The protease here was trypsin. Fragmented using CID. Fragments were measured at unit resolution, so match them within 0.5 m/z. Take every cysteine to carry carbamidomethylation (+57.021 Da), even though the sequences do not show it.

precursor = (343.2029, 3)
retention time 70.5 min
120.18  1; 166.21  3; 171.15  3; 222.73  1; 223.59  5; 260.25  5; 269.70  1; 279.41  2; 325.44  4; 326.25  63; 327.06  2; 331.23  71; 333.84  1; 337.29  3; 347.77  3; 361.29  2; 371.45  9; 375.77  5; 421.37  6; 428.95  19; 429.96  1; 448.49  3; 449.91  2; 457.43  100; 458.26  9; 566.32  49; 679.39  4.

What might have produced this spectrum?
EGFHILAIK (confident)

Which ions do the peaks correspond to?
y3^2+ (166.21), y2 (260.25), y3 (331.23), parent-H2O^3+ (337.29), y6^2+ (347.77), b7-H2O^2+ (375.77), y7^2+ (421.37), y8^2+ (449.91), b5-H2O (566.32), b6-H2O (679.39)

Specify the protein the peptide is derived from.
Pyruvate carboxylase (pycA, A0A0H3JRU9), residues 704 to 712.

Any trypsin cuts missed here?
None were missed.

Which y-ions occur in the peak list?
y2, y3, y6, y7 and y8.